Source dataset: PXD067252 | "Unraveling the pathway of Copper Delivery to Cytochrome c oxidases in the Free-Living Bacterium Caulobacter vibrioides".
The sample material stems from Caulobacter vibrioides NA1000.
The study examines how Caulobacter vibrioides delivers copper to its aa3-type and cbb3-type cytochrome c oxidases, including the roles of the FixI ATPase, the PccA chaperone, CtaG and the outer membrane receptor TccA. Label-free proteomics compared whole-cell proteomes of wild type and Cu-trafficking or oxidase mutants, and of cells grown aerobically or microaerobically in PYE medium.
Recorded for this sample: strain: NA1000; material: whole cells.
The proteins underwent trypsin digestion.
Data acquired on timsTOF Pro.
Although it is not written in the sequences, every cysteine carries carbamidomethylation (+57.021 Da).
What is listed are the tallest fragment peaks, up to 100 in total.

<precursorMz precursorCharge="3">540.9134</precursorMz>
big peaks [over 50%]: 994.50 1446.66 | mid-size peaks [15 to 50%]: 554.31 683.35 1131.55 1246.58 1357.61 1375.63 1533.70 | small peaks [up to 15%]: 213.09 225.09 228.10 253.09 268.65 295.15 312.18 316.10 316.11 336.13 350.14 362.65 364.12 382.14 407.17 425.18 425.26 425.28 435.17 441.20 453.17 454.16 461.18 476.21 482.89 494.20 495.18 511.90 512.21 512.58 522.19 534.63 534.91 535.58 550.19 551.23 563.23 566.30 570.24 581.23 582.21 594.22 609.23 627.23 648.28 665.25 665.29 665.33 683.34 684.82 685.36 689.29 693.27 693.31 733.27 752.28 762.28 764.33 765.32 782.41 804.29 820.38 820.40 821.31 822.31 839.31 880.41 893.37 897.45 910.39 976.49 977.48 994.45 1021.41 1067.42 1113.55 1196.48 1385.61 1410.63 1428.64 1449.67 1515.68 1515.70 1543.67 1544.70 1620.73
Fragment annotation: int(PD) 213.09, b3-H2O 228.10, int(DH) 253.09, y4-H2O²⁺ 268.65, y2-NH3 295.15, y2 312.18, int(AED) 316.11, int(DHP) 350.14, b7²⁺ 362.65, int(EDH) 382.14, y3 425.26, int(PDVE) 441.20, int(AEDH) 453.17, y12³⁺ 482.89, y13³⁺ 511.90, p-H2O³⁺ 534.91, y4 554.31, int(PDVEE) 570.24, b6-H2O 609.23, y5-H2O 665.33, y5 683.35, y6 782.41, b8-H2O 821.31, b8 839.31, y7-NH3 880.41, y7 897.45, y8-H2O 976.49, y8-NH3 977.48, y8 994.50, b10 1067.42, y9-H2O 1113.55, y9 1131.55, b11 1196.48, y10 1246.58, y11-H2O 1357.61, y11 1375.63, y12-H2O 1428.64, y12 1446.66, y13-H2O 1515.68, y13 1533.70, p 1620.73
Possible sequences:
  SSAEDHPDVEELHR	0.99
Mods: none | Formula: C66H101N21O27 | Calculated mass: 1619.7176 Da | Error: +0.5 ppm | Bond coverage: 12 of 13 | Precursor neutral mass: 1619.718 Da